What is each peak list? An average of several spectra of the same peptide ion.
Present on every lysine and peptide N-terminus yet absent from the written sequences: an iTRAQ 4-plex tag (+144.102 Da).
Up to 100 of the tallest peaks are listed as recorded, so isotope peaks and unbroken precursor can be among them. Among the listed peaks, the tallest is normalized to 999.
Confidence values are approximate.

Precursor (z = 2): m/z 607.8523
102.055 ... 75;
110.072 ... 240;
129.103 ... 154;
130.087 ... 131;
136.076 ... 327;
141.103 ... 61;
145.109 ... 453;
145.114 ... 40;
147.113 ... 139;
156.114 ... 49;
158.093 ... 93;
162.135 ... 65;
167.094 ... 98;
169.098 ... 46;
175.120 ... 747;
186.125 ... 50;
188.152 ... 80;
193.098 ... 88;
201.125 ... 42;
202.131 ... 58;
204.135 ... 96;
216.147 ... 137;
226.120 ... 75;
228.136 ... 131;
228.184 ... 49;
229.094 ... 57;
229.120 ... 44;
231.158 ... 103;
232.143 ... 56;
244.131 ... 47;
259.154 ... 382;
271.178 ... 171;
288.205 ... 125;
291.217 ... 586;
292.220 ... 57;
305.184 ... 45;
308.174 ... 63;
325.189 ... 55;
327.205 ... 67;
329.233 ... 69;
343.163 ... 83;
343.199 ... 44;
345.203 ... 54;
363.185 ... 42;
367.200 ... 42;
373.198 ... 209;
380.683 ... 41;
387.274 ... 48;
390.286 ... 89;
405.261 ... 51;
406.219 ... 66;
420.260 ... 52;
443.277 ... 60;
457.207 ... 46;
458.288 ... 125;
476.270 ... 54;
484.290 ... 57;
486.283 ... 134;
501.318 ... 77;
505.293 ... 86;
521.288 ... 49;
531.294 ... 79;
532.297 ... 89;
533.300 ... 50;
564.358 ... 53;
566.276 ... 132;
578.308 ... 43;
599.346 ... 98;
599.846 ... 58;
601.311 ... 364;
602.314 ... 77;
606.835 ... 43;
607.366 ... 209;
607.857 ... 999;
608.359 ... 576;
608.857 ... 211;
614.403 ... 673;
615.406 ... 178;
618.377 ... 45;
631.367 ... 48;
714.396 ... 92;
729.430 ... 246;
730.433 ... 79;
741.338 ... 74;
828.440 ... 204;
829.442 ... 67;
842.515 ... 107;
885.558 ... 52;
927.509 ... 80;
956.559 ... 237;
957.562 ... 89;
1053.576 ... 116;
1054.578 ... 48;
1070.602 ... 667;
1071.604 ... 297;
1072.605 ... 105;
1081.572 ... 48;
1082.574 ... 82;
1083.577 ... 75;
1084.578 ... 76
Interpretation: NNLDLNVIR, very strong, 99%
Formula: C49[13C]3H91N16[15N]O16 | Theoretical neutral mass: 1213.6901 Da | Bond coverage: 8 of 8
Interpreted peaks: 175.12 is y1 | 288.21 is y2 | 387.27 is y3 | 501.32 is y4 | 614.40 is y5 | 729.43 is y6 | 842.52 is y7 | 956.56 is y8 | 259.15 is b1 | 373.20 is b2 | 486.28 is b3 | 601.31 is b4 | 714.40 is b5 | 828.44 is b6 | 927.51 is b7 | 158.09 is y1-NH3 | 271.18 is y2-NH3 | 484.29 is y4-NH3 | 231.16 is a1 | 345.20 is a2 | 458.29 is a3 | 599.35 is precursor-NH3^2+ | 607.86 is precursor^2+ | 201.13 is LD-CO internal | 228.14 is NL internal | 229.12 is LD internal | 327.21 is LNV internal | 343.16 is NLD internal | 145.11 is cleaved tag | 599.85 is precursor-NH3^2+ 13C | 602.31 is b4 13C | 608.36 is precursor^2+ 13C | 608.86 is precursor^2+ 13C2 | 615.41 is y5 13C | 730.43 is y6 13C | 829.44 is b6 13C | 957.56 is y8 13C

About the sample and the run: Biological source: Plasmodium falciparum. These are HCD spectra.